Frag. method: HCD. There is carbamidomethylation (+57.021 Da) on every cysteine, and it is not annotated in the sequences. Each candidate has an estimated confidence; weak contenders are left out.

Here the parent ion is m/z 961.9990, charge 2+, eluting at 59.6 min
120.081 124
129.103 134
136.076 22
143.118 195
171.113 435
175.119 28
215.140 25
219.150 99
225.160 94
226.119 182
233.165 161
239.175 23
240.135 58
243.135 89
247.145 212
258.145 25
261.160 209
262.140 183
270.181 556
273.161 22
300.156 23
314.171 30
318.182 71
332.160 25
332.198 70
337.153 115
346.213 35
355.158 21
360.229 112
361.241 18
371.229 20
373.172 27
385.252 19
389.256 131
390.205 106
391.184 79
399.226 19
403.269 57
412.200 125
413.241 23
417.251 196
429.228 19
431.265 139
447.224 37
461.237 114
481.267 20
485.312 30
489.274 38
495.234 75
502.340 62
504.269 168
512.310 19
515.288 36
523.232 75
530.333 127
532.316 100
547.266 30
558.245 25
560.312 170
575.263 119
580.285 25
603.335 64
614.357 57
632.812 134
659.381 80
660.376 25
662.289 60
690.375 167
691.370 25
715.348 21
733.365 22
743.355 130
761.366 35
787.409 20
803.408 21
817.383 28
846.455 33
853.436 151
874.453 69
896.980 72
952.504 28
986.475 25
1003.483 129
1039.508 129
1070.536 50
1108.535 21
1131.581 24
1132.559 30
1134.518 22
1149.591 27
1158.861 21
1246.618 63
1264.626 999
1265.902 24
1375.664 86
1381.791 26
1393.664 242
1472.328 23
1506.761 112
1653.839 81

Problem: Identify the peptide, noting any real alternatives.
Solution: AVVFLEPQWYSVLEKD
Posterior probability: 0.99

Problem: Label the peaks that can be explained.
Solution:
* 120.081 = imm(F)
* 136.076 = imm(Y)
* 143.118 = a2
* 171.113 = b2
* 215.140 = internal-LE-CO
* 219.150 = internal-VF-CO
* 226.119 = internal-PQ
* 233.165 = internal-FL-CO
* 240.135 = internal-EK-H2O
* 243.135 = internal-LE
* 247.145 = internal-VF
* 258.145 = internal-EK
* 261.160 = internal-FL
* 262.140 = y2
* 270.181 = b3
* 346.213 = internal-VVF
* 360.229 = internal-VFL
* 371.229 = internal-LEK
* 373.172 = y3-H2O
* 389.256 = a4
* 390.205 = internal-FLE
* 391.184 = y3
* 412.200 = internal-PQW
* 417.251 = b4
* 489.274 = internal-VFLE
* 502.340 = a5
* 504.269 = y4
* 530.333 = b5
* 575.263 = internal-PQWY
* 603.335 = y5
* 632.812 = y10++
* 659.381 = b6
* 690.375 = y6
* 761.366 = internal-PQWYSV
* 853.436 = y7
* 1039.508 = y8
* 1246.618 = y10-H2O
* 1264.626 = y10
* 1375.664 = y11-H2O
* 1393.664 = y11
* 1506.761 = y12
* 1653.839 = y13

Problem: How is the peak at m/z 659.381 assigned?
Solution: The signal at m/z 659.381 is annotated b6: the first 6 residues (AVVFLE), charge 1+.